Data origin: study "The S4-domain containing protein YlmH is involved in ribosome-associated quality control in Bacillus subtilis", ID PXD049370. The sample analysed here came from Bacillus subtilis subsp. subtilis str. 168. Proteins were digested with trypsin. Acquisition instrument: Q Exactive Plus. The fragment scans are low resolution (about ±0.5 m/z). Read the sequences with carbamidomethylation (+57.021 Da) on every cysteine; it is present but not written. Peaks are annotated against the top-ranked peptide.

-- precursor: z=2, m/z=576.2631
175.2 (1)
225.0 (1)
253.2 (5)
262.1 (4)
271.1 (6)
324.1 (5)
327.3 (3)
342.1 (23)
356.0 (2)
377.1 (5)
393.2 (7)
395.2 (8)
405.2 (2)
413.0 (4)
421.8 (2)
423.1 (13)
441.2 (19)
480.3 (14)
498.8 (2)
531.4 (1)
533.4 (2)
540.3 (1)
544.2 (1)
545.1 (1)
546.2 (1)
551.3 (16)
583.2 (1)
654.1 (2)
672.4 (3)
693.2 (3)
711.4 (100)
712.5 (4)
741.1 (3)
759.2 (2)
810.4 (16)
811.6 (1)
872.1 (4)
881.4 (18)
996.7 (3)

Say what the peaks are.
y1 (175.2) | b2-H2O (253.2) | y2 (262.1) | b2 (271.1) | b3-H2O (324.1) | b3 (342.1) | y3 (393.2) | b4-H2O (423.1) | b4 (441.2) | y4 (480.3) | y9(2+) (498.8) | y5 (551.3) | b5-H2O (583.2) | b6 (672.4) | y6-H2O (693.2) | y6 (711.4) | y6 isotope (712.5) | b7-H2O (741.1) | b7 (759.2) | y7 (810.4) | y8 (881.4)

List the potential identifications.
[Acetyl]-LDAVCASMSR
Probability correct: 0.85

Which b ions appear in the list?
b2, b3, b4, b6 and b7.